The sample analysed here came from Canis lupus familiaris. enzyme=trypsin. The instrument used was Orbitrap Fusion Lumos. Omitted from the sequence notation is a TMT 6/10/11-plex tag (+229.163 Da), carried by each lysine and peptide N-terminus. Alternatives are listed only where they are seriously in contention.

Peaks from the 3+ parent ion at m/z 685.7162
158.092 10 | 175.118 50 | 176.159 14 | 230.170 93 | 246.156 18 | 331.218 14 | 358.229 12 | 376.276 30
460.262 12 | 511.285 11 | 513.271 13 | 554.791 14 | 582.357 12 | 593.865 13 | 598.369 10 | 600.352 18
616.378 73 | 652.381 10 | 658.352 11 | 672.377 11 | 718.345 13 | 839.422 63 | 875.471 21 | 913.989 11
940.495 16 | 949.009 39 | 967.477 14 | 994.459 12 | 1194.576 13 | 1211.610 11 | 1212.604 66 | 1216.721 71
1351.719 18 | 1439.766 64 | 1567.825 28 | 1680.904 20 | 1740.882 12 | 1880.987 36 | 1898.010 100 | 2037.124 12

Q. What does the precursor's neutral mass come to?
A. (m/z − 1.00728) × 3 = 2054.127 Da.

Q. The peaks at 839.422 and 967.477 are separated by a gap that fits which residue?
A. The two peaks differ by 128.055; this matches glutamine (Q), residue mass 128.059.

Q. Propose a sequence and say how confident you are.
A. QH[+15.9949]VNDQKDQLSLR
Probability correct: 90%

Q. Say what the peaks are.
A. intact tag at 230.170, y5 at 616.378, y8 at 1216.721, b8 at 1439.766, b5 at 839.422, y1 at 175.118, b9 at 1567.825, b11-H2O²⁺ at 875.471, b10 at 1680.904, y8-NH3²⁺ at 600.352, b6 at 967.477, b1 at 358.229, a3 at 582.357, b2 at 511.285, y5-H2O at 598.369, y1-NH3 at 158.092

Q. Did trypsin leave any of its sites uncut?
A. The number of missed sites is 1: after K7.